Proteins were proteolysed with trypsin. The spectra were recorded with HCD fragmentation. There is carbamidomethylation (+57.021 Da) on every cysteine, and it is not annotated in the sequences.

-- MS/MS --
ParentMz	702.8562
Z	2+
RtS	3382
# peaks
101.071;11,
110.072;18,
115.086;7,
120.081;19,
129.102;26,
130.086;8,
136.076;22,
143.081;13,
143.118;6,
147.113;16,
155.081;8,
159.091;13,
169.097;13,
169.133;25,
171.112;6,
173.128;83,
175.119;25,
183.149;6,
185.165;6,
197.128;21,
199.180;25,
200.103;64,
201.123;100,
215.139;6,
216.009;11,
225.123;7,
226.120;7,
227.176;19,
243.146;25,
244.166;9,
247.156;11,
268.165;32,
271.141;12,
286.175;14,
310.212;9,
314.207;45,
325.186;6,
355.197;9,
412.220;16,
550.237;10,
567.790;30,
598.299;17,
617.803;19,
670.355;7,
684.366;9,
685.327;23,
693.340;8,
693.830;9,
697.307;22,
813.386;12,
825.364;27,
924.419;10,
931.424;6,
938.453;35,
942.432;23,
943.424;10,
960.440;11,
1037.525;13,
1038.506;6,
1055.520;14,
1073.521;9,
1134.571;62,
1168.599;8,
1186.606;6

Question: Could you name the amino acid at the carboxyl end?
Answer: The residue is arginine (R).

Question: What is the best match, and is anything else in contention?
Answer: AAGAPVLQFTNCR, 99%

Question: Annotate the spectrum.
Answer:
200.103 → b(3)
1134.571 → y(9)
938.453 → y(7)
268.165 → internal-APV
567.790 → y(9)++
825.364 → y(6)
243.146 → a(4)
175.119 → y(1)
697.307 → y(5)
120.081 → imm. F
1037.525 → y(8)
143.081 → b(2)
271.141 → b(4)
101.071 → imm. Q
550.237 → y(4)
310.212 → internal-PVL
115.086 → a(2)
226.120 → internal-GAP
325.186 → internal-GAPV

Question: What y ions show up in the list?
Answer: y1, y4, y5, y6, y7, y8 and y9.